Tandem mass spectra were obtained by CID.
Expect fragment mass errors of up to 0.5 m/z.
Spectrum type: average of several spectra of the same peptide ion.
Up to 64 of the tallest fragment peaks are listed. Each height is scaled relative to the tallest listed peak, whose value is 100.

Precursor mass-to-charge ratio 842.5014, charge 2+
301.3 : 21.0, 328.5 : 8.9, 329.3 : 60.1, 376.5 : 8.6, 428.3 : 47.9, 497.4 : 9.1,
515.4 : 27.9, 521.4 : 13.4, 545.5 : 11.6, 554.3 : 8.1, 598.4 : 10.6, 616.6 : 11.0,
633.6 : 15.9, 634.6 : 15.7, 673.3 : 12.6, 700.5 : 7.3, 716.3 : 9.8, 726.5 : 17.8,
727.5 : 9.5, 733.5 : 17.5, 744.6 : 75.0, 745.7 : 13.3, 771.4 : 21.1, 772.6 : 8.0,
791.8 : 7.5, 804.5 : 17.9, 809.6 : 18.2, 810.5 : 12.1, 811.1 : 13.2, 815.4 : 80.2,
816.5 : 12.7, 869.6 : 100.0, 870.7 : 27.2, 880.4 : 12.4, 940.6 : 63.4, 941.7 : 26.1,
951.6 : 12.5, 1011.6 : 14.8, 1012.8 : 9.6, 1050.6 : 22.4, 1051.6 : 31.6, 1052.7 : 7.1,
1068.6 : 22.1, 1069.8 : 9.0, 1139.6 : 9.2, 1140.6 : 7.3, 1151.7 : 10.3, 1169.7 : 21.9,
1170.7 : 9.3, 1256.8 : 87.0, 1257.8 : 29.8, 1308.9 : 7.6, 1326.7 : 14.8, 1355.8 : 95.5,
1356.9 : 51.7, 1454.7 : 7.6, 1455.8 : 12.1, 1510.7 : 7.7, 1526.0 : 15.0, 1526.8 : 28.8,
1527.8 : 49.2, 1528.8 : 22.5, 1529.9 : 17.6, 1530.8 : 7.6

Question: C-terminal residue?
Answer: Residue: arginine (R).

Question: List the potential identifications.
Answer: (+229.16)-VVSTQAPVQLGSLR (0.99)

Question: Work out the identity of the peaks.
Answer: 673.3 y_6; 869.6 y_8; 940.6 y_9; 1068.6 y_10; 1169.7 y_11; 1256.8 y_12; 1355.8 y_13; 329.3 b_1; 428.3 b_2; 515.4 b_3; 616.6 b_4; 744.6 b_5; 815.4 b_6; 1011.6 b_8; 1139.6 b_9; 1050.6 y_10-H2O; 1051.6 y_10-NH3; 1151.7 y_11-H2O; 497.4 b_3-H2O; 598.4 b_4-H2O; 726.5 b_5-H2O; 301.3 a_1; 745.7 b_5 isotope; 816.5 b_6 isotope; 870.7 y_8 isotope; 941.7 y_9 isotope; 1012.8 b_8 isotope; 1052.7 y_10-NH3 isotope; 1140.6 b_9 isotope; 1170.7 y_11 isotope; 1257.8 y_12 isotope; 1356.9 y_13 isotope

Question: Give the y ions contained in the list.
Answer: y6, y8, y9, y10, y11, y12 and y13.

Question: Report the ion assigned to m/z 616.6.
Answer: At m/z 616.6: b_4, corresponding to the first 4 residues (VVST), charge 1+.

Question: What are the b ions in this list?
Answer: b1, b2, b3, b4, b5, b6, b8 and b9.